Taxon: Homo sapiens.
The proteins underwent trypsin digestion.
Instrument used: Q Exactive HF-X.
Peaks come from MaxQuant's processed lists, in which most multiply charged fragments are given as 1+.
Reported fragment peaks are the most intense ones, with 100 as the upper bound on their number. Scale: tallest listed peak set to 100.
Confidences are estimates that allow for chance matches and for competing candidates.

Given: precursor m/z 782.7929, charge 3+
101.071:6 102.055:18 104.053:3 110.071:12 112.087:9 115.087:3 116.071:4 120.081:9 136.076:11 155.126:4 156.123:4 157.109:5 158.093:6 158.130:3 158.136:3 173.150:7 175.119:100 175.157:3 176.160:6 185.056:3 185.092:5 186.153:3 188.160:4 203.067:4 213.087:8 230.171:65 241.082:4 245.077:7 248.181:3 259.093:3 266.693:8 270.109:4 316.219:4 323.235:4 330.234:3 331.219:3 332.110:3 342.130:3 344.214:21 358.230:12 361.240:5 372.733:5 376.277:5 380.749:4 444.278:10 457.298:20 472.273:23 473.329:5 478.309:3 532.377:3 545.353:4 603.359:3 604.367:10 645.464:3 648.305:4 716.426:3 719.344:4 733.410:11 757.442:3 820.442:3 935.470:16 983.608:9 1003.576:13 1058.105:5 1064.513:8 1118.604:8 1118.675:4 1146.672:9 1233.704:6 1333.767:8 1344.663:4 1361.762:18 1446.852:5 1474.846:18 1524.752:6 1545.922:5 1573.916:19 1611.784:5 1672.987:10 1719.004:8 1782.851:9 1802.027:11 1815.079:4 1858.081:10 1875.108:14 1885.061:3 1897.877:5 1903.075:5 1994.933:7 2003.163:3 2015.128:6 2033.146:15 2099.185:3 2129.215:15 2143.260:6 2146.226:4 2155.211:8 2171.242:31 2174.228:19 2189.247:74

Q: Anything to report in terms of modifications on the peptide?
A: Yes, report a TMT 6/10/11-plex tag on the N-terminus and a TMT 6/10/11-plex tag on K5.

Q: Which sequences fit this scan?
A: (tmt)-NQPGK(tmt)YSQLVVETIRR (99%)

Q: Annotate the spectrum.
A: 175.119: y(1) +R, 331.219: y(2) +R, 545.353: y(4) +TI, 1875.108: y(14), 2003.163: y(15) +Q, 344.214: b(1) +(tmt)-N, 472.273: b(2) +Q, 983.608: b(5) +PGK(tmt), 1146.672: b(6) +Y, 1233.704: b(7) +S, 1361.762: b(8) +Q, 1474.846: b(9) +L, 1573.916: b(10) +V, 1672.987: b(11) +V, 1802.027: b(12) +E, 1903.075: b(13) +T, 157.109: y(1)-H2O, 158.093: y(1)-NH3, 1858.081: y(14)-NH3, 1885.061: b(13)-H2O, 316.219: a(1), 444.278: a(2), 1118.675: a(6), 1333.767: a(8), 1446.852: a(9), 1545.922: a(10), 101.071: immonium Q, 102.055: immonium E, 112.087: immonium R-NH3, 136.076: immonium Y, 230.171: tag ion

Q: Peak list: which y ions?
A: y1, y2, y4, y14 and y15.

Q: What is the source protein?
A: Histone H1.10 (H1-10, Q92522), residues 43 to 58.

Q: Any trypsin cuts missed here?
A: 2 missed, following K5 and R15.

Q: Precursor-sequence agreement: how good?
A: A theoretical m/z of 782.7934 puts the error at -0.7 ppm.